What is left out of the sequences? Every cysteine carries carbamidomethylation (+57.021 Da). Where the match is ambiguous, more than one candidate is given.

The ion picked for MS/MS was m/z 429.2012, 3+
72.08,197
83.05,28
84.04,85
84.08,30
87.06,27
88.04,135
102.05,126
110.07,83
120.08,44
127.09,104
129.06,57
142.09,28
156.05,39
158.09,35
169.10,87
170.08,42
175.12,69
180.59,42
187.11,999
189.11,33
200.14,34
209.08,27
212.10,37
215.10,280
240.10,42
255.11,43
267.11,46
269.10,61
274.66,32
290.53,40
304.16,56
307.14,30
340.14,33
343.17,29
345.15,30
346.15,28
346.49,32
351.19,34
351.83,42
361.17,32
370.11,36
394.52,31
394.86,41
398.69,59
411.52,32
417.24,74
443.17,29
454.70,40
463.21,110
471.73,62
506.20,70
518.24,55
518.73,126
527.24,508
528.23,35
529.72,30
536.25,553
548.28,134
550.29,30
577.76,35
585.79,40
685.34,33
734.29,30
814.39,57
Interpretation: DVEQEHMLER
Conf.: 99%
Also possible: none found
Modifications: none
Theoretical neutral mass: 1284.5769 Da
Precursor mass error: +3.8 ppm
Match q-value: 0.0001
Protein's organism: Haloferax mediterranei
Measured neutral mass: 1284.582 Da
Order not shown by the fragments: none
Matched peaks:
187.11 a2
536.25 y8^2
527.24 y8-18^2
215.10 b2
72.08 immonium V
88.04 a1
548.28 y4
102.05 immonium E
463.21 y7-17^2
84.04 immonium E-18
110.07 immonium H
417.24 y3
175.12 y1
471.73 y7^2
269.10 internal HM
398.69 y6-18^2
814.39 y6
304.16 y2
267.11 internal EH
585.79 y9^2
158.09 y1-17
685.34 y5
343.17 y5^2

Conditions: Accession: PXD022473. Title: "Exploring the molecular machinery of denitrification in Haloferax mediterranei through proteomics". The biological source of the sample is Haloferax mediterranei ATCC 33500. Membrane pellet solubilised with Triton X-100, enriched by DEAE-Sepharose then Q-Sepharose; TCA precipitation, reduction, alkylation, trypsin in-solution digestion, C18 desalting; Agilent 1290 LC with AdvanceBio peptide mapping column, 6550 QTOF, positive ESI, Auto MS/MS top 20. The sample: strain: R-4 (ATCC 33500); material: membrane fraction (detergent micelles); genotype: wild type; treatment: anaerobic with 50 mM nitrate (denitrifying); time: 6 days anaerobic incubation; medium: 20% salt water with 0.5% yeast extract; extract: Triton X-100 solubilised membrane proteins; method: reversed-phase peptide LC, positive ESI QTOF, Auto MS/MS. For digestion, trypsin was used. Dissociation method: CID.